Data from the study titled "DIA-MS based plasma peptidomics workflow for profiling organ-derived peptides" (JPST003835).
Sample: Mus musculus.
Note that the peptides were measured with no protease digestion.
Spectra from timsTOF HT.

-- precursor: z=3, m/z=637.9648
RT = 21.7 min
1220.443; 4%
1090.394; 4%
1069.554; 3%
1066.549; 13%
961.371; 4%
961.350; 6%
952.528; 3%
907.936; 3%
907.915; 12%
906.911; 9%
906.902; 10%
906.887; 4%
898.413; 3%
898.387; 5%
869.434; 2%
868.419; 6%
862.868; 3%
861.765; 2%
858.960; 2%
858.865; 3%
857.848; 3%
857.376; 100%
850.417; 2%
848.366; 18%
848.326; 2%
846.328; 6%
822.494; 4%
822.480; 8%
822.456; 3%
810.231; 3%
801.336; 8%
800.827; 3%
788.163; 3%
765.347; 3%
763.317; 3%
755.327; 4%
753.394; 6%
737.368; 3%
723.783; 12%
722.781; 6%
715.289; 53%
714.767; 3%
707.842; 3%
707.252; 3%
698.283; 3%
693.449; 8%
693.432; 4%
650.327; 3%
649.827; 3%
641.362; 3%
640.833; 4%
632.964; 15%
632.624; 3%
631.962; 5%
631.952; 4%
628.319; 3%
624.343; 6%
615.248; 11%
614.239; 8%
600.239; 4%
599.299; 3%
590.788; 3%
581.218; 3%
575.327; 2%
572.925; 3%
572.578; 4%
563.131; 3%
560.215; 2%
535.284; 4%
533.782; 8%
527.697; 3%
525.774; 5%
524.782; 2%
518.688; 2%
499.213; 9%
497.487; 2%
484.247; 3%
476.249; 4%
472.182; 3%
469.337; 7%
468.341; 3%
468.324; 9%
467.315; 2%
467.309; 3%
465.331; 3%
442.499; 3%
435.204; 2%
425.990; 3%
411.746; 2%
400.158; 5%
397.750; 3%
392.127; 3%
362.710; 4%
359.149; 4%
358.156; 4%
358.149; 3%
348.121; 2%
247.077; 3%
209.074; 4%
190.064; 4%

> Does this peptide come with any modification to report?
Modifications to report: none.

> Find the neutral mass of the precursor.
Taking the proton mass 1.00728 off the m/z and then multiplying by 3 gives 1910.873 Da.

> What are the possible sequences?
{"VVIRPQEEDMTDDLDH": "99%"}

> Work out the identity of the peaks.
499.21 [y4]; 614.24 [y5]; 715.29 [y6]; 358.15 [y6++]; 846.33 [y7]; 961.35 [y8]; 1090.39 [y9]; 722.78 [y12++]; 800.83 [y13++]; 857.38 [y14++]; 906.91 [y15++]; 468.32 [b4]; 693.45 [b6]; 822.48 [b7]; 411.75 [b7++]; 1066.55 [b9]; 533.78 [b9++]; 599.30 [b10++]; 649.83 [b11++]; 472.18 [y8-H2O++]; 848.37 [y14-H2O++]; 898.39 [y15-NH3++]; 524.78 [b9-H2O++]; 590.79 [b10-NH3++]; 631.96 [parent-H2O+++]; 348.12 [internal-DMT]; 650.33 [b11++ iso1]

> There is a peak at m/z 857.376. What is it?
The ion observed at m/z 857.376 is y14++. It represents the last 14 residues (IRPQEEDMTDDLDH), charge 2+.

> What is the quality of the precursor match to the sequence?
Since the calculated m/z is 637.9633, the error works out to +2.4 ppm.

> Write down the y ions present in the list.
y4, y5, y6, y7, y8, y9, y12, y13, y14 and y15.

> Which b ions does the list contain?
b4, b6, b7, b9, b10 and b11.